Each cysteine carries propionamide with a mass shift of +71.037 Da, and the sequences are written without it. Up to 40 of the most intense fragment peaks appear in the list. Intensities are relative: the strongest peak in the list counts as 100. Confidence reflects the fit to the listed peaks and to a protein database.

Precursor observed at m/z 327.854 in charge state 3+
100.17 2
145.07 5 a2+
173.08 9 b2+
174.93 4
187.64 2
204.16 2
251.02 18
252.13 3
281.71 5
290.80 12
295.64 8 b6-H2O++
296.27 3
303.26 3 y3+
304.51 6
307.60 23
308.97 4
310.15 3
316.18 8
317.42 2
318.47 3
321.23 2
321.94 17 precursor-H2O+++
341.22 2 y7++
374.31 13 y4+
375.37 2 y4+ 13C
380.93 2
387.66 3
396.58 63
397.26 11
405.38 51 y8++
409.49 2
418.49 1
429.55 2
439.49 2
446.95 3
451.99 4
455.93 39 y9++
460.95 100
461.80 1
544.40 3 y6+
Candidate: ATQHGIAVGK (almost certain, 99%)
Elemental formula: C42H72N14O13
Calculated monoisotopic mass: 980.5403 Da
Share of listed intensity explained: 34%
Bonds covered: 6 of 9

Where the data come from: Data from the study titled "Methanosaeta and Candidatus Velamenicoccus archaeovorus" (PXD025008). The peptides come from proteins digested with trypsin. The fragmentation method was CID, and the measurements were made on LTQ Orbitrap Velos. Fragment masses are of low resolution, good to about 0.5 m/z.